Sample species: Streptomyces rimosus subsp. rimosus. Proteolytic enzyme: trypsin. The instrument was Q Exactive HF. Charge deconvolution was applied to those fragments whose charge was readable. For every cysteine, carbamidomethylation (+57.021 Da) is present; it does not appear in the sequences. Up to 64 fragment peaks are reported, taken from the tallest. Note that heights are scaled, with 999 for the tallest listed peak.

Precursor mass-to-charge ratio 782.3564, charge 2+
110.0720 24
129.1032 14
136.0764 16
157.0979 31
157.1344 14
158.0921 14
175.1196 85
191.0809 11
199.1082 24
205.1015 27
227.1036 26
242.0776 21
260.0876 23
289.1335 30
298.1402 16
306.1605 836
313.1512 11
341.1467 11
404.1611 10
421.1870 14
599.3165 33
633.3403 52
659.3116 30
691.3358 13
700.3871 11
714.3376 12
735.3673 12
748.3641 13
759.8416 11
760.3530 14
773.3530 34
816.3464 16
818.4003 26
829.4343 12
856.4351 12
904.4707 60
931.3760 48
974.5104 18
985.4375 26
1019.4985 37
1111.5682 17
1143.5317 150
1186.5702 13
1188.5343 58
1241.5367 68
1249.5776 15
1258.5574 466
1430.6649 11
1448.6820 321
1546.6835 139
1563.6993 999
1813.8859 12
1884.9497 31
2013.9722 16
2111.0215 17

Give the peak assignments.
y2 (306.1605) | b12 (1258.5574) | y13 (1448.6820) | b11 (1143.5317) | y1 (175.1196) | b12-NH3 (1241.5367) | y7 (904.4707) | y10-NH3 (1188.5343) | y5 (633.3403) | b9 (931.3760) | y8 (1019.4985) | precursor-H2O 2+ (773.3530) | VG internal (157.0979) | y2-NH3 (289.1335) | b3 (260.0876) | b3-H2O (242.0776) | b8 (816.3464) | y1-NH3 (158.0921) | y3 (421.1870) | VG-CO internal (129.1032) | y6 (748.3641) | b4-H2O (341.1467) | y13-H2O (1430.6649) | y3-NH3 (404.1611)

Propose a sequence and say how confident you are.
* N[Deamidated]GSVGEDRDLVDMR (confidence 99%)